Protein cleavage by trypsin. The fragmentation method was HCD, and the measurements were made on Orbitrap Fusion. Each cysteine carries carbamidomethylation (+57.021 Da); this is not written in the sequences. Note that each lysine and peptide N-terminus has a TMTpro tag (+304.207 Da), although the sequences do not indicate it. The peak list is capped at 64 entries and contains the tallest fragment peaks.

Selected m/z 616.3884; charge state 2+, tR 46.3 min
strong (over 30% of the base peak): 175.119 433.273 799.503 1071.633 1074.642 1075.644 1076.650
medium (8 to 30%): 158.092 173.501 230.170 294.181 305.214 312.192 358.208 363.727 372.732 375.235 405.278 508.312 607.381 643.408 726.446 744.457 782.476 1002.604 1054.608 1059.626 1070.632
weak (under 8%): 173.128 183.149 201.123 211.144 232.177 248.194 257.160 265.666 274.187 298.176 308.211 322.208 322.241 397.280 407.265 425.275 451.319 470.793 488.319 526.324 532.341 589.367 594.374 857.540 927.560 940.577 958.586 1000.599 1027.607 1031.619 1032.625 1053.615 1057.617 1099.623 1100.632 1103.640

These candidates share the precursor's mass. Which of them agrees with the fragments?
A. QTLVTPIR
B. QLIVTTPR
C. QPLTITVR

(C)

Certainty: 99%
Identified fragments: y1-NH3 (158.092); y1 (175.119); y2-NH3 (257.160); y2 (274.187); int PLT-H2O (294.181); whole tag (305.214); int PLT (312.192); y3-NH3 (358.208); y3 (375.235); a1 (405.278); int PLTI (425.275); b1 (433.273); y4 (488.319); int PLTIT (526.324); y5 (589.367); prec-H2O++ (607.381); b3 (643.408); b4-H2O (726.446); b4 (744.457); y7-NH3 (782.476); y7 (799.503); b5 (857.540); b6-H2O (940.577); b6 (958.586)